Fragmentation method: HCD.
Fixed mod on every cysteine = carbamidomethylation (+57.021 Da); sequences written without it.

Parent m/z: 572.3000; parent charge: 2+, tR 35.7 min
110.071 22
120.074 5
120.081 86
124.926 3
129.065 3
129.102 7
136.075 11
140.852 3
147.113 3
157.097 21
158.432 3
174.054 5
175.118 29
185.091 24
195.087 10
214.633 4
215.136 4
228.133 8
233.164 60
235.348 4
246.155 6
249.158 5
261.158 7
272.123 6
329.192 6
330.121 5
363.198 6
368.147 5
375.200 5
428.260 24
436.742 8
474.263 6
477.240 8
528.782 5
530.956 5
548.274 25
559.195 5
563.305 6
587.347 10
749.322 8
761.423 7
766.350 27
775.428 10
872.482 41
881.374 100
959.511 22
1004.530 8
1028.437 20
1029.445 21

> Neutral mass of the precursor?
Neutral mass: 1142.585 Da; formula: (m/z − 1.00728) × 2.

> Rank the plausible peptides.
SPSPSTLVEAR (confidence 0.90)

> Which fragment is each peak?
y1 +R (175.118), y2 +A (246.155), y3 +E (375.200), y4 +V (474.263), y5 +L (587.347), y7 +ST (775.428), y8 +P (872.482), y8 2+ (436.742), y9 +S (959.511), y10 2+ +P (528.782), b2 +SP (185.091), b3 +S (272.123), a2 (157.097)

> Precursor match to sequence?
Error in ppm: -6.7 (calculated m/z 572.3039).

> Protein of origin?
Brevican core protein (BCAN, Q96GW7), residues 553 to 563.

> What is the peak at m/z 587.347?
Assignment for m/z 587.347: y5, i.e. the last 5 residues (LVEAR), charge 1+.